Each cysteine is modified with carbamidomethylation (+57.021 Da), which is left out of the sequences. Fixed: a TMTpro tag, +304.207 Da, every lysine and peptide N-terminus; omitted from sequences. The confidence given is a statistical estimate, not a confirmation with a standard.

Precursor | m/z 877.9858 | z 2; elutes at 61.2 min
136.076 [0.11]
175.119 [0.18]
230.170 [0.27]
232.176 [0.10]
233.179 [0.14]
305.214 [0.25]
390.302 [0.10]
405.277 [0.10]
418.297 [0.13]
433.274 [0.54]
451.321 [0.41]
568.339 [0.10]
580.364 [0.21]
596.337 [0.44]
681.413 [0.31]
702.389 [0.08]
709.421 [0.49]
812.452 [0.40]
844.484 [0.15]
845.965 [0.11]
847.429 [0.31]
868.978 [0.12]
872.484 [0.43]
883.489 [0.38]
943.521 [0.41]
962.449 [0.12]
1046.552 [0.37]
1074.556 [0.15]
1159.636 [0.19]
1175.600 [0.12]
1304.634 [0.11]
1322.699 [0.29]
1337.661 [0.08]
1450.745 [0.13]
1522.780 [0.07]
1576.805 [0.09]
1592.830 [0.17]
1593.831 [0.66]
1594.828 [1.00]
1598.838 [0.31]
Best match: QYLYAMTEK (99%)
Mods: only the fixed ones
Mass error: +0.0 ppm
Bond coverage: 8 of 8
Protein: Plexin-A1 (Plxna1, P70206)
Organism: Mus musculus
Order not fixed by the main ion series: none
Peak annotations:
Y immonium	136.076
intact tag	305.214
a1	405.277
b1	433.274
y1	451.321
a2	568.339
y2	580.364
b2	596.337
y3	681.413
b3	709.421
y4	812.452
a4	844.484
p-H2O++	868.978
b4	872.484
y5	883.489
b5	943.521
y6	1046.552
b6	1074.556
y7	1159.636
b7	1175.600
y8	1322.699

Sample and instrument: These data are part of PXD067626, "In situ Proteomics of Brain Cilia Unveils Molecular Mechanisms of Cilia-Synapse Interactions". The analysed material came from Mus musculus. Streptavidin bead enrichment of biotinylated proteins, on-bead trypsin digestion, TMTpro labelling, pooling, high-pH reversed-phase fractionation (6 or 12 fractions); nanoLC on Accucore C18 with FAIMS on Orbitrap Exploris 480 or Ascend, HCD MS2. The sample: extract: streptavidin-enriched biotinylated proteins; fraction: fraction 7. Protein cleavage by trypsin. Fragmented using HCD.